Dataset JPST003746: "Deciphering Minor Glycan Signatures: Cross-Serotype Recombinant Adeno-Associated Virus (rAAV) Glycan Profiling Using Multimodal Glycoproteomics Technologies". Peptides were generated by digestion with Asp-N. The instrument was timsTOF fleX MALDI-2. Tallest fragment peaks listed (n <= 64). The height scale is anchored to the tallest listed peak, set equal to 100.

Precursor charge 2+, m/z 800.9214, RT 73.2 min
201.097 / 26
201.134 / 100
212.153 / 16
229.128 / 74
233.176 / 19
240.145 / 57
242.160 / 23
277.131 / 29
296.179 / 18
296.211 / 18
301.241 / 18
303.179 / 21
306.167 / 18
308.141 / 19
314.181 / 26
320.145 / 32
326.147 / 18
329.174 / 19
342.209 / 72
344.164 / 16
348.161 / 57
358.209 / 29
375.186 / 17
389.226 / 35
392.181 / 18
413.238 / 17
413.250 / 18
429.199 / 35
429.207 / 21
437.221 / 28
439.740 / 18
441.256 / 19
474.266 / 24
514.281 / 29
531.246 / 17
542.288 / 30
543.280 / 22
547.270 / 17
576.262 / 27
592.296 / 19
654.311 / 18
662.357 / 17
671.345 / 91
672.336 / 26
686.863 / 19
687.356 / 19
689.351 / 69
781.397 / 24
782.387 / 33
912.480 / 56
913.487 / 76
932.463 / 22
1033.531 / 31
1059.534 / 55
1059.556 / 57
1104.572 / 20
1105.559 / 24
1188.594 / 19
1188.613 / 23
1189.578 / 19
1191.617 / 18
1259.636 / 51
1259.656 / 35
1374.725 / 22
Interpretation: DLIAEFLQSQKTAH
Match confidence: 99%
Other contenders: none close
Calculated monoisotopic mass: 1599.8257 Da
Matched intensity: 24%
Backbone bonds with an ion: 7 of 13
Measured neutral mass: 1599.828 Da
Peak identities: y6+ = 671.345, y8+ = 912.480, y9+ = 1059.556, y10+ = 1188.594, y11+ = 1259.636, y12++ = 686.863, b4+ = 413.238, b6+ = 689.351, b12+ = 1374.725, y6-NH3+ = 654.311, y7-H2O+ = 781.397, internal QKT = 358.209